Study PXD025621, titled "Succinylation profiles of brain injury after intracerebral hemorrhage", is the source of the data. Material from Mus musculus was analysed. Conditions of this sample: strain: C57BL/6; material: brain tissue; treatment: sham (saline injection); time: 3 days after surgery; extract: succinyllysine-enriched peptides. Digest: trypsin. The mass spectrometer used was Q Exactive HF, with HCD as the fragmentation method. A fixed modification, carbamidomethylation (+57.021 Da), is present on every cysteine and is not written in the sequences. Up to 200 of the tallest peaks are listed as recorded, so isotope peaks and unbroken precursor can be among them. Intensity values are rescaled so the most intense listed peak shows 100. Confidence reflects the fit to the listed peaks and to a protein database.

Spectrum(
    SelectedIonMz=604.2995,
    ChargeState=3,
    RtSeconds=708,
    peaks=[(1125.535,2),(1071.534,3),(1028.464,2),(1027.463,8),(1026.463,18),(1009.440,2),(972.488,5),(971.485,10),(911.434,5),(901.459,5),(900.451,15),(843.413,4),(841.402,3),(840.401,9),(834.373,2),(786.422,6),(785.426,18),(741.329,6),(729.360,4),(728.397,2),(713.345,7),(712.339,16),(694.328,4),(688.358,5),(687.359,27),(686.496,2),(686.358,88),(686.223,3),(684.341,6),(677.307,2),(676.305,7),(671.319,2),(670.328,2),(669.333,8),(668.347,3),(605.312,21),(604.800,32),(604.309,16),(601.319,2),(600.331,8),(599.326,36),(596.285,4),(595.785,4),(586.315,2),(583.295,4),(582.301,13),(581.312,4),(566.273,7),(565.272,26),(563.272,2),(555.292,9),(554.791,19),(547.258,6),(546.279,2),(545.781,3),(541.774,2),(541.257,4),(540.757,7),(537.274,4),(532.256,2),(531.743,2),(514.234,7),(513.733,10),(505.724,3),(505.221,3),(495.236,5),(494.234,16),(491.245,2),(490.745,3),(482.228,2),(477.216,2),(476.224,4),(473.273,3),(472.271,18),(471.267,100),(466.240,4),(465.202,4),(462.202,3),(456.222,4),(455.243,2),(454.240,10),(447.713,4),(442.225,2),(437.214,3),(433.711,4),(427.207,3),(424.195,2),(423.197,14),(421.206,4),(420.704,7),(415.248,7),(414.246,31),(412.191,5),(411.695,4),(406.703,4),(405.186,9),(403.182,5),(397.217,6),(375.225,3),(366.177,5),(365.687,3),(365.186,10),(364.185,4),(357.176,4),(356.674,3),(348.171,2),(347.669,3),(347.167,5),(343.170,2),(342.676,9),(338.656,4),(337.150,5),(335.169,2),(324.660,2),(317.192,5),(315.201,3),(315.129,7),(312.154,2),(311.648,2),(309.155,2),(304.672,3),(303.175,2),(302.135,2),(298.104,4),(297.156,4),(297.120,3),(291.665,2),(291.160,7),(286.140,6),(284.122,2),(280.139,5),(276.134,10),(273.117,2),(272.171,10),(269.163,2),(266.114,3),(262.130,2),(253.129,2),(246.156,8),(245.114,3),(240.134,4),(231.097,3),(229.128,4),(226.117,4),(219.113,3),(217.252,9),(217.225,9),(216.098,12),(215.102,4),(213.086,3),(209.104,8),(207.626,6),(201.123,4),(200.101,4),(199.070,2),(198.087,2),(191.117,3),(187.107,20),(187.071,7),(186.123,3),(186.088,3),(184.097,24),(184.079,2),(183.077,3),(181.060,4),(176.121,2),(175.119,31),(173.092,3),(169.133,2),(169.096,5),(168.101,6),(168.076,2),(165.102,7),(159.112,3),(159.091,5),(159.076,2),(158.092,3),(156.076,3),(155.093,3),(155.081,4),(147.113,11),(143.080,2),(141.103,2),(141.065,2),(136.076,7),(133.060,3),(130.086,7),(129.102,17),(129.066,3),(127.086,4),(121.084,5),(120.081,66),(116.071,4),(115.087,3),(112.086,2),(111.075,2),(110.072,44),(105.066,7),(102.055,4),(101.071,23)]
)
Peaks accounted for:
y5	471.267
y7	686.358
immonium F	120.081
immonium H	110.072
y6	599.326
y1	175.119
y4	414.246
y7+i	687.359
b5	565.272
immonium Q	101.071
int. VS	187.107
y5+i	472.271
y8	785.426
b9	1026.463
b6	712.339
b4	494.234
y9	900.451
b3	423.197
y6-NH3	582.301
int. SQ	216.098
b9^2	513.733
int. FQ	276.134
y10	971.485
y5-NH3	454.240
b3-H2O	405.186
b7	840.401
y2	246.156
y6+i	600.331
int. HA	209.104
b9+i	1027.463
y7-NH3	669.333
y4+i	415.248
b7^2	420.704
int. QAD	315.129
b6+i	713.345
b5+i	566.273
b9^2+i	514.234
int. AD	187.071
y8+i	786.422
a6	684.341
y4^2	207.626
b5-H2O	547.258
b2	286.140
y4-NH3	397.217
y7+2i	688.358
b8	911.434
y9+i	901.459
y10+i	972.488
y3	317.192
int. K[Succinyl]H	366.177
int. PA	169.096
b4+i	495.236
immonium F+i	121.084
b7-NH3^2	412.191
int. HAA	280.139
int. GPAA	297.156
b8^2	456.222
int. GP	155.081
int. PAA	240.134
int. GP-CO	127.086
int. GPA	226.117
a5	537.274
int. DV	215.102
b4-H2O	476.224
b7-H2O^2	411.695
y2-NH3	229.128
b6-H2O	694.328
b7^2+i	421.206
a4	466.240
int. QA	200.101
b8-NH3^2	447.713
b9-NH3^2+i	505.724
y1-NH3	158.092
int. AF	219.113
b7+i	841.402
y5+2i	473.273
int. HAAF	427.207
int. AF-CO	191.117
y7-H2O	668.347
int. QG	186.088
b9-NH3^2	505.221
int. AA-CO	115.087
int. VS-CO	159.112
int. K[Succinyl]HA	437.214
b6^2	356.674
b10	1125.535
int. DVS-H2O	284.122
int. SQ-H2O	198.087
b9+2i	1028.464
y7-NH3^2	335.169
immonium H+i	111.075
y5-NH3+i	455.243
y1+i	176.121
int. SQG	273.117
int. AD-CO	159.076
b9-NH3	1009.440
int. DVS	302.135
int. AA	143.080
immonium R-NH3	112.086
b10^2	563.272
int. PA-CO	141.103
Call: GK[Succinyl]HAAFQADVSQGPAAR (confident)
Mods: succinylation on K2 | Chemical formula: C77H119N25O26 | Calculated monoisotopic mass: 1809.8758 Da | Error: +0.5 ppm | Bonds covered: 15 of 16 | From protein: (3R)-3-hydroxyacyl-CoA dehydrogenase (Hsd17b8, P50171) | Location: 65-81 | Measured neutral mass: 1809.877 Da | Residues whose order the peaks leave open: G1-K2